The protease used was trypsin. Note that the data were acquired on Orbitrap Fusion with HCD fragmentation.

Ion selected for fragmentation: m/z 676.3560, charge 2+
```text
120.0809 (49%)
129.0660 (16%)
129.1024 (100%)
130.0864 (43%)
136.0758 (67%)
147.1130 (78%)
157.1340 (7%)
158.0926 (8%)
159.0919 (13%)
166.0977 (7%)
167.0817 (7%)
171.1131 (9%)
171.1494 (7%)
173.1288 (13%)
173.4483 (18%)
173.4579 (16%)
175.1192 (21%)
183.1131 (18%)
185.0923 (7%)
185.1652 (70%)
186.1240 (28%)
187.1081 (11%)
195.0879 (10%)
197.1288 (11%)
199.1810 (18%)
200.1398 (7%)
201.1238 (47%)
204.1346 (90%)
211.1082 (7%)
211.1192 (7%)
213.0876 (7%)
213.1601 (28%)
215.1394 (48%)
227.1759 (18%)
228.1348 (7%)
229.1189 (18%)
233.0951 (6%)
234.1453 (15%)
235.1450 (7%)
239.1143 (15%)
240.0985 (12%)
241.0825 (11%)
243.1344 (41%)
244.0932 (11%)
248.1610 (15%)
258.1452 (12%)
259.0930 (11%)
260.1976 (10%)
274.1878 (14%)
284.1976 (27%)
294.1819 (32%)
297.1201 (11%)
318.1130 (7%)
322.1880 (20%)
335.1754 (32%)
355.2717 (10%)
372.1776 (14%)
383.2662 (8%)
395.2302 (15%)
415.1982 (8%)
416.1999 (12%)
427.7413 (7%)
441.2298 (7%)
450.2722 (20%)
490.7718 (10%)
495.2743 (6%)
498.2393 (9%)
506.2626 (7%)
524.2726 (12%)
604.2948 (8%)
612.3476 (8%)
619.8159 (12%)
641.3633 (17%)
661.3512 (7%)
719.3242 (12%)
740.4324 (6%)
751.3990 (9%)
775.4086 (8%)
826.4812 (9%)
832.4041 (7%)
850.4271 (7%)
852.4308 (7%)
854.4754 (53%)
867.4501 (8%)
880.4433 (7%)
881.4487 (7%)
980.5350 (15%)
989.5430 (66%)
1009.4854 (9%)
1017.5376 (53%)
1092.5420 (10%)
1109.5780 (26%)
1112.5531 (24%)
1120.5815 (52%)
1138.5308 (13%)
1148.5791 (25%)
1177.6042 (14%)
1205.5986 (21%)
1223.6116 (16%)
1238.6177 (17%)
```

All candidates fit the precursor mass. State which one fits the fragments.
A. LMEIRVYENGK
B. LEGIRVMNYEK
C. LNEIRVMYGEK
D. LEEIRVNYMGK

(D)
Ion matches (b and y): 7 for A, 6 for B, 5 for C and 19 for D.

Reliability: high, 99%
Interpreted peaks: {"129.1024": "y1-H2O", "130.0864": "y1-NH3", "136.0758": "imm. Y", "147.1130": "y1", "186.1240": "y2-H2O", "187.1081": "y2-NH3", "204.1346": "y2", "215.1394": "a2", "243.1344": "b2", "335.1754": "y3", "372.1776": "b3", "427.7413": "b7++", "490.7718": "y8++", "498.2393": "y4", "619.8159": "y10++", "641.3633": "b5", "740.4324": "b6", "826.4812": "a7", "850.4271": "y7-NH3", "854.4754": "b7", "867.4501": "y7", "980.5350": "y8", "989.5430": "a8", "1017.5376": "b8", "1109.5780": "y9", "1120.5815": "a9", "1148.5791": "b9", "1177.6042": "a10", "1205.5986": "b10", "1238.6177": "y10"}
Likely also present: IVEEENIEFTK, 2+, precursor 675.84. Ions: b2 213.1601, y2 248.1610, y3 395.2302, y4 524.2726, y6 751.3990, y7 880.4433, y8 1009.4854, y9 1138.5308